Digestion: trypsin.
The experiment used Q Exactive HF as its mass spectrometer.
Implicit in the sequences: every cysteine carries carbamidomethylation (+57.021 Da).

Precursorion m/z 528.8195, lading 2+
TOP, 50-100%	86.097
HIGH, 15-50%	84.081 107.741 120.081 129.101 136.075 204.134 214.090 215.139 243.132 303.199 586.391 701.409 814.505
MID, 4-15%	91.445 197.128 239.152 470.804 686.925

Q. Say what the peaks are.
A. 204.134 y2 | 303.199 y3 | 586.391 y6 | 701.409 y7 | 814.505 y8 | 243.132 b2 | 129.101 y1-H2O | 215.139 a2 | 84.081 imm. K-NH3 | 86.097 imm. L/I

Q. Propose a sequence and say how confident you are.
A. EILDGLLVGK
Confidence: very high, 99%

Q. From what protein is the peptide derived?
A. Cytochrome b5 heme-binding domain-containing protein (ASPBRDRAFT_37052, A0A1L9V1I7), residues 69 to 78.

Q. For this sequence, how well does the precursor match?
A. The error is +1.7 ppm, given a calculated m/z of 528.8186.